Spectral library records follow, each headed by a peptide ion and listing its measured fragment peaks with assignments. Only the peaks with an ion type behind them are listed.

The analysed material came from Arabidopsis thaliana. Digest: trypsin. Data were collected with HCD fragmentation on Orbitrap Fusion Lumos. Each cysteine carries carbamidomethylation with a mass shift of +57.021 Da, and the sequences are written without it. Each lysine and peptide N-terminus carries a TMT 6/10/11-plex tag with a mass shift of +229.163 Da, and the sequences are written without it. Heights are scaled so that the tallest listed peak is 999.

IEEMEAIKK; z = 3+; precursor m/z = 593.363
230.170, 999 <tag ion>
315.260, 147 <a1>
343.255, 271 <b1>
376.277, 626 <y1>
459.332, 369 <y4++>
472.301, 128 <b2>
589.374, 255 <y6++>
601.341, 251 <b3>
653.896, 242 <y7++>
701.906, 147 <b8++>
718.417, 511 <y8++>
732.384, 91 <b4>
733.534, 114 <y2>
861.423, 297 <b5>
932.462, 158 <b6>
1045.544, 155 <b7>
Match confidence: 0.99

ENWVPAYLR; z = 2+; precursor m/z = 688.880
136.075, 527 <immonium Y>
175.118, 421 <y1>
230.170, 999 <tag ion>
271.175, 115 <y2-NH3>
288.202, 117 <y2>
331.219, 96 <a1>
332.160, 171 <int PAY>
359.212, 182 <b1>
473.254, 173 <b2>
602.327, 93 <y5-NH3>
619.355, 240 <y5>
631.338, 126 <a3>
659.335, 468 <b3>
680.366, 289 <parent-NH3++>
718.424, 139 <y6>
758.402, 469 <b4>
904.492, 116 <y7>
926.491, 223 <b6>
1018.542, 301 <y8>
1202.630, 108 <b8>
Match confidence: 0.99